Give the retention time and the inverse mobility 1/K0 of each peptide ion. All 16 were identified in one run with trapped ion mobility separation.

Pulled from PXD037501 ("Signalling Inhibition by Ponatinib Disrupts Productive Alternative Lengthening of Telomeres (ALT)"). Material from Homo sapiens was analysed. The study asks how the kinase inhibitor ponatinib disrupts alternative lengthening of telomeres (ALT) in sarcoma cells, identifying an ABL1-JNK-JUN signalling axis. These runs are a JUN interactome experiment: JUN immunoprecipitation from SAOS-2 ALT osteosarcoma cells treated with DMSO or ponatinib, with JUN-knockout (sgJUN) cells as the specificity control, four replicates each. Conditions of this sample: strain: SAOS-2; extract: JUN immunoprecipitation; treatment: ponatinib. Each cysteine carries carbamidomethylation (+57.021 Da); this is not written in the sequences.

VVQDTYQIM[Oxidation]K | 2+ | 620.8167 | 22.3 min | 0.872
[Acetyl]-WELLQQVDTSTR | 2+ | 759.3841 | 61.2 min | 0.979
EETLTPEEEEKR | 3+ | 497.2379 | 15.0 min | 0.773
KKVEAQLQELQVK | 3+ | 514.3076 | 23.4 min | 0.755
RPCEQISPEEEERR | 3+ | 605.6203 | 13.0 min | 0.818
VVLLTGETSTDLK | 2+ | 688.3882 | 47.1 min | 0.952
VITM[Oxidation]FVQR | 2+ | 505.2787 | 28.8 min | 0.793
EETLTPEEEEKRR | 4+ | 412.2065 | 12.9 min | 0.695
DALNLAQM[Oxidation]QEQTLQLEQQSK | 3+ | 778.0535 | 60.8 min | 0.860
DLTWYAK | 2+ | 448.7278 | 40.0 min | 0.744
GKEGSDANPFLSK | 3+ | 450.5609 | 20.9 min | 0.710
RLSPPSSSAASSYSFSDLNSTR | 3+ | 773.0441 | 43.9 min | 0.876
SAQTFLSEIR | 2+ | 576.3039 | 49.8 min | 0.845
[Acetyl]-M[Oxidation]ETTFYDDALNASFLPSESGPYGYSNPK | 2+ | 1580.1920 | 84.2 min | 1.351
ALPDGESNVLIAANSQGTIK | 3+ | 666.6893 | 55.7 min | 0.889
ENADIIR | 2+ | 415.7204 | 16.7 min | 0.730